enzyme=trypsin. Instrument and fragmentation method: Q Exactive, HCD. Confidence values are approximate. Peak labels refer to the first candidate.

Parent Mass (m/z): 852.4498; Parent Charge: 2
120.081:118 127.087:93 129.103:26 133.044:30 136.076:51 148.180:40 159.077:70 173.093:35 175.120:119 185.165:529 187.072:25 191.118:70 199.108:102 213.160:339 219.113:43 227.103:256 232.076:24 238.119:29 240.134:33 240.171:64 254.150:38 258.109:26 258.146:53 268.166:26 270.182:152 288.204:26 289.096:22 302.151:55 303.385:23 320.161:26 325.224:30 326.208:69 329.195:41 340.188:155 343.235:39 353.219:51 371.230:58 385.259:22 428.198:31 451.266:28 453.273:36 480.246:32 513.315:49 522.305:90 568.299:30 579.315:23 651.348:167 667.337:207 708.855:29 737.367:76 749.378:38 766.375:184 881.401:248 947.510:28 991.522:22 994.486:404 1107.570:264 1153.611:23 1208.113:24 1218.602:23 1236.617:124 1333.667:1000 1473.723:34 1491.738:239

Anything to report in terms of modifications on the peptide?
Nope.

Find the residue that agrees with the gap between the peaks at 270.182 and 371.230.
Delta = 101.048; match: threonine (T) (residue mass 101.048).

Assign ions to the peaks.
y11+ (1333.667); a2+ (185.165); y8+ (994.486); b2+ (213.160); y9+ (1107.570); int(PE) (227.103); y7+ (881.401); y13+ (1491.738); y11++ (667.337); y6+ (766.375); y5+ (651.348); int(PEI) (340.188); b3+ (270.182); y10+ (1236.617); y1+ (175.120); int(TP) (199.108); y4+ (522.305); y13-H2O++ (737.367); int(GT) (159.077); b4+ (371.230); int(VGT) (258.146); b4-H2O+ (353.219); Y immonium (136.076); a4+ (343.235); int(PEIL) (453.273); y13-H2O+ (1473.723); int(VGT-H2O) (240.134); int(PEILD) (568.299); y12-H2O++ (708.855); y3+ (451.266); y2+ (288.204); b6-H2O+ (579.315); y10-H2O+ (1218.602)

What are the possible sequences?
IVGTPEILDDEAYIR (high, 99%)

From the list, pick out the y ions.
y1, y2, y3, y4, y5, y6, y7, y8, y9, y10, y11 and y13.